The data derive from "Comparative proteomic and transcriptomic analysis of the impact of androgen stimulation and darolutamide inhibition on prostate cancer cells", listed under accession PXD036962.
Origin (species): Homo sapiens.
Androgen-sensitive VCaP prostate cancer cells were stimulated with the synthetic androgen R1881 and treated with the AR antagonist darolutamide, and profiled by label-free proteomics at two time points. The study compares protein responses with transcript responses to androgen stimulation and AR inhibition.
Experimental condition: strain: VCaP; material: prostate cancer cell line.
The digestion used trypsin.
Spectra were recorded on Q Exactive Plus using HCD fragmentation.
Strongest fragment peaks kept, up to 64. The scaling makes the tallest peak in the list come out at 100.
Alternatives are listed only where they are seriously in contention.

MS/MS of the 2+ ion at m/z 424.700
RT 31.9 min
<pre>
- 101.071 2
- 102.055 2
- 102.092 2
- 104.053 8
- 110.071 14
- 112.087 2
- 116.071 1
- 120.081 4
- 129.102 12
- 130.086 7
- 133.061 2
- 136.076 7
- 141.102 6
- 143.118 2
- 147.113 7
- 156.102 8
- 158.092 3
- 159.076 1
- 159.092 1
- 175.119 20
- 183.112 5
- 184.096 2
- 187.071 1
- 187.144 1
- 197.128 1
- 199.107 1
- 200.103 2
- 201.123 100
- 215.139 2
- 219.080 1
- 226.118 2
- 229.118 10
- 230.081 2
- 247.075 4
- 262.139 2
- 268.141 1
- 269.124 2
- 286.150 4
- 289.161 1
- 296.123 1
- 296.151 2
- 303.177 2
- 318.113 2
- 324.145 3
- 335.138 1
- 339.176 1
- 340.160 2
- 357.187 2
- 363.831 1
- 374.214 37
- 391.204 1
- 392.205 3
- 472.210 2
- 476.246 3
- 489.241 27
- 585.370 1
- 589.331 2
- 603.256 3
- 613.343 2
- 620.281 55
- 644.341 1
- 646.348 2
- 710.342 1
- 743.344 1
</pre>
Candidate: DIMDAQR (confidence 0.99)
Modifications: none
Molecular formula: C33H57N11O13S
Calculated monoisotopic mass: 847.3858 Da
Share of listed intensity explained: 69%
Bonds covered: 5 of 6
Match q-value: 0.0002
Source protein: Signal recognition particle receptor subunit alpha (SRPRA, P08240)
Annotation:
m/z 101.07: immonium Q
m/z 104.05: immonium M
m/z 112.09: immonium R-NH3
m/z 158.09: y1-NH3
m/z 159.08: internal-DA-CO
m/z 175.12: y1
m/z 187.07: internal-DA
m/z 200.10: internal-AQ
m/z 201.12: a2
m/z 219.08: internal-MD-CO
m/z 229.12: b2
m/z 247.08: internal-MD
m/z 286.15: y2-NH3
m/z 303.18: y2
m/z 318.11: internal-MDA
m/z 357.19: y3-NH3
m/z 374.21: y3
m/z 472.21: y4-NH3
m/z 489.24: y4
m/z 603.26: y5-NH3
m/z 620.28: y5